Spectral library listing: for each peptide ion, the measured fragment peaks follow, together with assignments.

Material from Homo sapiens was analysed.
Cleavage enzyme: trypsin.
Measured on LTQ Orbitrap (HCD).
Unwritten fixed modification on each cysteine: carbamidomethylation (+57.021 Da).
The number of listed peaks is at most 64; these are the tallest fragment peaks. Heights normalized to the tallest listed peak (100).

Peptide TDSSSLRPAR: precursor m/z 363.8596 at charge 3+
110.07 -> I=10; 120.08 -> I=5; 127.05 -> I=7; 129.07 -> I=21; 129.10 -> I=20; 130.09 -> I=9; 136.08 -> I=10; 145.06 -> I=4; 145.10 -> I=7; 147.08 -> I=8 int(SS-CO);
147.11 -> I=8; 152.06 -> I=6; 155.12 -> I=6; 156.59 -> I=10; 166.09 -> I=15; 171.08 -> I=22; 173.13 -> I=6; 175.07 -> I=14 int(SS); 175.12 -> I=36 y1; 178.29 -> I=12;
185.06 -> I=5; 188.01 -> I=4; 189.09 -> I=15 a2; 195.12 -> I=6; 199.07 -> I=4 b2-H2O; 199.18 -> I=6; 217.08 -> I=14 b2; 219.12 -> I=6; 236.03 -> I=8; 242.62 -> I=7;
244.09 -> I=6; 247.11 -> I=5; 251.05 -> I=4; 300.13 -> I=7; 305.18 -> I=8; 312.18 -> I=49; 321.83 -> I=5; 326.18 -> I=8 y3-NH3; 338.97 -> I=6; 343.21 -> I=30 y3;
350.22 -> I=9 y6(2+); 356.96 -> I=6; 360.97 -> I=6; 361.23 -> I=6; 385.23 -> I=4; 393.74 -> I=14 y7(2+); 413.24 -> I=4; 422.25 -> I=5; 428.24 -> I=10 y8-H2O(2+); 437.25 -> I=100 y8(2+);
466.21 -> I=4; 482.29 -> I=14 y4-NH3; 484.23 -> I=11; 485.76 -> I=20 y9-H2O(2+); 494.77 -> I=46 y9(2+); 503.85 -> I=4; 595.37 -> I=13 y5-NH3; 599.26 -> I=20; 671.38 -> I=5; 682.40 -> I=19 y6-NH3;
698.33 -> I=10; 717.39 -> I=6; 769.43 -> I=8 y7-NH3; 786.42 -> I=5
Conf.: 0.99

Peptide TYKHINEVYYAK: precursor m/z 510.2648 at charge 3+
110.07 -> I=11 immonium H; 120.08 -> I=33; 129.10 -> I=44 y1-H2O; 130.09 -> I=22 y1-NH3; 136.08 -> I=74 immonium Y; 143.08 -> I=32; 147.11 -> I=36 y1; 173.13 -> I=8; 183.11 -> I=6; 191.09 -> I=42;
218.15 -> I=24 y2; 219.08 -> I=17; 231.12 -> I=13; 235.14 -> I=28; 237.10 -> I=7; 237.12 -> I=62 a2; 265.03 -> I=9; 270.15 -> I=7; 294.18 -> I=12; 341.64 -> I=7;
342.14 -> I=12; 366.21 -> I=21; 371.70 -> I=8; 381.21 -> I=25 y3; 387.66 -> I=10; 400.72 -> I=7; 443.72 -> I=7 b7(2+); 463.23 -> I=32; 474.27 -> I=39; 476.27 -> I=8;
493.26 -> I=12 b8(2+); 504.60 -> I=8 prec-NH3(3+); 512.26 -> I=25 b4-H2O; 515.73 -> I=7; 530.27 -> I=7 b4; 544.28 -> I=31 y4; 560.79 -> I=8; 563.33 -> I=10; 568.79 -> I=28 y9(2+); 610.30 -> I=100;
624.32 -> I=8 y10-NH3(2+); 625.35 -> I=12 b5-H2O; 627.36 -> I=13; 632.84 -> I=18 y10(2+); 633.35 -> I=19; 634.36 -> I=9; 643.35 -> I=21 b5; 644.34 -> I=7; 698.43 -> I=11; 714.37 -> I=17 y11(2+);
726.42 -> I=15; 730.42 -> I=9; 731.42 -> I=18; 736.40 -> I=29; 755.35 -> I=8 y6-NH3; 772.39 -> I=14 y6; 791.44 -> I=9; 818.45 -> I=10; 873.49 -> I=10; 886.44 -> I=29 b7;
905.48 -> I=8; 985.51 -> I=8 b8; 999.51 -> I=8 y8; 1148.57 -> I=7 b9
Conf.: 0.99

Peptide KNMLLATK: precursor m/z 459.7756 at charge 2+
110.07 -> I=5; 120.08 -> I=24; 129.10 -> I=100 y1-H2O; 130.09 -> I=22 y1-NH3; 136.08 -> I=6; 143.12 -> I=4; 147.11 -> I=33 y1; 175.12 -> I=5; 181.10 -> I=3; 191.12 -> I=6;
208.11 -> I=5; 209.09 -> I=7; 212.14 -> I=4; 218.10 -> I=5 int(NM-CO); 219.15 -> I=6; 226.12 -> I=14 b2-NH3; 230.15 -> I=11 y2-H2O; 241.11 -> I=5; 243.15 -> I=6 b2; 245.13 -> I=4 int(ML);
246.09 -> I=15 int(NM); 248.16 -> I=36 y2; 301.19 -> I=4 y3-H2O; 319.20 -> I=30 y3; 357.16 -> I=10 b3-NH3; 358.22 -> I=6 int(MLL); 359.18 -> I=28 int(NML); 374.19 -> I=9 b3; 374.67 -> I=5; 429.26 -> I=3 int(MLLA);
432.28 -> I=29 y4; 442.26 -> I=10; 442.75 -> I=5; 450.77 -> I=7 prec-H2O(2+); 451.27 -> I=38 prec-NH3(2+); 457.25 -> I=5; 470.25 -> I=8 b4-NH3; 472.26 -> I=13 int(NMLL); 487.27 -> I=6 b4; 526.27 -> I=4;
543.30 -> I=7; 544.32 -> I=5; 545.37 -> I=18 y5; 548.27 -> I=4; 558.30 -> I=7; 572.28 -> I=9; 583.33 -> I=5 b5-NH3; 600.36 -> I=11 b5; 626.37 -> I=3; 643.32 -> I=5;
646.35 -> I=4; 654.37 -> I=8 b6-NH3; 671.39 -> I=15 b6; 672.35 -> I=8; 676.41 -> I=46 y6; 704.40 -> I=7; 754.43 -> I=4 b7-H2O; 755.42 -> I=5 b7-NH3; 772.44 -> I=13 b7; 773.43 -> I=11 y7-NH3;
790.45 -> I=87 y7; 800.43 -> I=4; 801.42 -> I=14; 818.45 -> I=5
Conf.: 0.99